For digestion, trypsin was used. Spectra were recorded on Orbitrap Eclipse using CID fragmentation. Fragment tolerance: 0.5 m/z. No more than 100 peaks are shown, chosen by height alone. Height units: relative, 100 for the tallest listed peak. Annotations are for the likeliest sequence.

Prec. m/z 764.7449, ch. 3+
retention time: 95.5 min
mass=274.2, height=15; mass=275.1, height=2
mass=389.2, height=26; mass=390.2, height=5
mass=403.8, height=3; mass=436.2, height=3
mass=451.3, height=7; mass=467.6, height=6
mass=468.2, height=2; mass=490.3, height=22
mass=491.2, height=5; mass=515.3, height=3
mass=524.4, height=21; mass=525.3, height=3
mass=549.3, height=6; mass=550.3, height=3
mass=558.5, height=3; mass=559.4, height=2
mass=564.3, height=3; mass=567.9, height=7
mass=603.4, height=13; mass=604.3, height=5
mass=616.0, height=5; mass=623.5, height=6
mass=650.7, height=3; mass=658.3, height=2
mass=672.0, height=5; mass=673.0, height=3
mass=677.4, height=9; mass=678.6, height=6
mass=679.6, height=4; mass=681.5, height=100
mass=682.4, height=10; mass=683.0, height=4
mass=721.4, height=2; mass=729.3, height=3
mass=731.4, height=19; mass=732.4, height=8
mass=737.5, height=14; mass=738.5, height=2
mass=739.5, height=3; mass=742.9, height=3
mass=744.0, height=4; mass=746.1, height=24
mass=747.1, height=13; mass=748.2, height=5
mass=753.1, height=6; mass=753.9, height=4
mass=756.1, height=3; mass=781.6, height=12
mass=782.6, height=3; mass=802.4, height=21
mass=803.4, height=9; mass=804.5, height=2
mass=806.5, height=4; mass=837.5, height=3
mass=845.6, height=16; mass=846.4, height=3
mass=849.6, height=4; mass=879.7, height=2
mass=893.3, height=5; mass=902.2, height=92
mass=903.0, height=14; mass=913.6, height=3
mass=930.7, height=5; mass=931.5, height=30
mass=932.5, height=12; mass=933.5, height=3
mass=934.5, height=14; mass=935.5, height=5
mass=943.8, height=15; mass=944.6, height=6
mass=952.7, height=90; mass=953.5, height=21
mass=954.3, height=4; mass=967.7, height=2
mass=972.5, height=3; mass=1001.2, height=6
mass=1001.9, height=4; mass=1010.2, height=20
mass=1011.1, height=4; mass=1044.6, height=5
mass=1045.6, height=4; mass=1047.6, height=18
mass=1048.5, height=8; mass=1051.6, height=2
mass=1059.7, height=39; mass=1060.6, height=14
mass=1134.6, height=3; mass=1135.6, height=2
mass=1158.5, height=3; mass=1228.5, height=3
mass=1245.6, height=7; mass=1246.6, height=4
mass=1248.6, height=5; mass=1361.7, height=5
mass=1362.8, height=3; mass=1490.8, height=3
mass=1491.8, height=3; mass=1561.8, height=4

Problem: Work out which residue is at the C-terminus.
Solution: R, that is, arginine.

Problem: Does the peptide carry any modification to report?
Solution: Yes. Modification list: a TMTpro tag on the N-terminus.

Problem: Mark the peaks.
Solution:
274.2  y2
389.2  y3
390.2  y3 isotope
436.2  b1
490.3  y4
491.2  y4 isotope
524.4  b6++
549.3  b2
550.3  b2 isotope
603.4  y5
604.3  y5 isotope
623.5  y11++
677.4  b3
681.5  b9++
731.4  y6
732.4  y6 isotope
744.0  y13++
746.1  b10++
781.6  b11++
802.4  y7
803.4  y7 isotope
806.5  b4
845.6  b12++
902.2  b13++
931.5  y8
932.5  y8 isotope
934.5  b5
935.5  b5 isotope
943.8  b14-H2O++
952.7  b14++
1010.2  b15++
1044.6  y9
1045.6  y9 isotope
1047.6  b6
1048.5  b6 isotope
1059.7  b16++
1134.6  b7
1135.6  b7 isotope
1245.6  y11
1246.6  y11 isotope
1248.6  b8
1361.7  b9
1362.8  b9 isotope
1490.8  b10
1491.8  b10 isotope
1561.8  b11

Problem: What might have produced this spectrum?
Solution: [TMTpro]-MIQEQISNLEAQITDVR [0.99]

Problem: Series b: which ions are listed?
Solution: b1, b2, b3, b4, b5, b6, b7, b8, b9, b10, b11, b12, b13, b14, b15 and b16.